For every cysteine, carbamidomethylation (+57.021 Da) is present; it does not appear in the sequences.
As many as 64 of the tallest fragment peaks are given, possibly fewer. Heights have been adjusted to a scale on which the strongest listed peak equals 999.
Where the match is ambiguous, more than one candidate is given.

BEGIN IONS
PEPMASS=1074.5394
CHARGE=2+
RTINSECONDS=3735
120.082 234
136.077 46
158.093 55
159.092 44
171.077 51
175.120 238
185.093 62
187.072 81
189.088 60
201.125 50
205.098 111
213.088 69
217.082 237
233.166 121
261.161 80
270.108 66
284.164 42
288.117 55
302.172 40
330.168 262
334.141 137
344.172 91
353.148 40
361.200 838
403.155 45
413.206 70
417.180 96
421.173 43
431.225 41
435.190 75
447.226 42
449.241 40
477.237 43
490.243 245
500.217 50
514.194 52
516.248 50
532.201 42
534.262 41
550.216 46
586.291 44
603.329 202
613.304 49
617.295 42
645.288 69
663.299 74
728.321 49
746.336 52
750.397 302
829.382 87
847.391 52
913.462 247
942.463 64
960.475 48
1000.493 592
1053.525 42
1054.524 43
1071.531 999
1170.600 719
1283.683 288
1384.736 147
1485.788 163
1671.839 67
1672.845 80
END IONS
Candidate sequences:
1. TDIFGETTLVASYFLEWR - 99%
PTMs: none | Calculated mass: 2147.0575 Da | Error: +3.1 ppm | Backbone bonds with an ion: 16 of 17
Ions assigned: y1 +R 175.120; y2 +W 361.200; y3 +E 490.243; y4 +L 603.329; y5 +F 750.397; y6 +Y 913.462; y7 +S 1000.493; y8 +A 1071.531; y9 +V 1170.600; y10 +L 1283.683; y11 +T 1384.736; y12 +T 1485.788; y14 +GE 1671.839; b2 +TD 217.082; b3 +I 330.168; b4 +F 477.237; b5 +G 534.262; b6 +E 663.299; y1-NH3 158.093; y2-NH3 344.172; y8-H2O 1053.525; b5-H2O 516.248; b6-H2O 645.288; b7-H2O 746.336; b8-H2O 847.391; b9-H2O 960.475; a2 189.088; a3 302.172; a4 449.241; internal GE 187.072; internal FG 205.098; internal IF-CO 233.166; internal IF 261.161; internal FGE 334.141; internal FGET 435.190; internal IFGE 447.226; imm. F 120.082; imm. Y 136.077; imm. W 159.092; y8-H2O 13C 1054.524; y14 13C 1672.845

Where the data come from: Sample: Homo sapiens. The protein sample was treated with trypsin for digestion. Which fragmentation method? HCD.